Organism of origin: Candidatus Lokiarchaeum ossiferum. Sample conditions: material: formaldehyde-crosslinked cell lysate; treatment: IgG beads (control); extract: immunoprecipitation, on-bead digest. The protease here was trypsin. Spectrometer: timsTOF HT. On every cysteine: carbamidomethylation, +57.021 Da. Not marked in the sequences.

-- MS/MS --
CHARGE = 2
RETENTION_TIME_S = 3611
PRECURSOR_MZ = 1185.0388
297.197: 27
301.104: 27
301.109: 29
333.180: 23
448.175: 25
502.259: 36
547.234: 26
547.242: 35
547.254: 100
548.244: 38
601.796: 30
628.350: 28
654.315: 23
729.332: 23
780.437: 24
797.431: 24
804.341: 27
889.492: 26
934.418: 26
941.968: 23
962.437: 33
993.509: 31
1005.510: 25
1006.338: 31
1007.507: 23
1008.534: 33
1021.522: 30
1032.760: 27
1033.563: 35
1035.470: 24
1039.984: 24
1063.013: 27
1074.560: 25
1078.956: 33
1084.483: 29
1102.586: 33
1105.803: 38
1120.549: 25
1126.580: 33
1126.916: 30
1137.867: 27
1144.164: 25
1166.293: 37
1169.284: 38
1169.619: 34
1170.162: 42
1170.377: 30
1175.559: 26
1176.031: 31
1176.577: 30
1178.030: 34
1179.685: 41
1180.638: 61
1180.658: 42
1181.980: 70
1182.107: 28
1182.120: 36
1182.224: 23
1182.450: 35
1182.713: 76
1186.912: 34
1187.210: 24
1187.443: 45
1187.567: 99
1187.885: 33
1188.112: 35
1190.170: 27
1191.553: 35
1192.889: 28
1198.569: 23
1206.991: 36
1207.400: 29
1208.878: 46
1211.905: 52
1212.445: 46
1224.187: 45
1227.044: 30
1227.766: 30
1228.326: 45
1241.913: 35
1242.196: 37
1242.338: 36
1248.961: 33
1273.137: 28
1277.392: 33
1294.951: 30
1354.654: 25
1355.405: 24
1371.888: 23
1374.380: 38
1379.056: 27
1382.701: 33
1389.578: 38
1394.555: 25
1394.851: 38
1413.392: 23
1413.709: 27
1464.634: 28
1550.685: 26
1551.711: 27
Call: NDAFVCIGGGDMGAVAEMAGLGEK
Confidence: 90%
Also possible: none in contention
Elemental formula: C98H157N27O35S3 | Theoretical neutral mass: 2368.0498 Da | Precursor error: +5.6 ppm | Bonds covered: 6 of 23 | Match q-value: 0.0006 | Source protein: Phosphoglycerate kinase (NEF87_004365, A0ABY6HXD5) | Position in protein: 350-373 | Taxon: Candidatus Lokiarchaeum
Peak identities: b(3)+ at 301.109 | y(3)+ at 333.180 | b(4)+ at 448.175 | b(5)+ at 547.254 | b(9)+ at 934.418 | precursor-H2O++ at 1176.031 | b(15)+ at 1464.634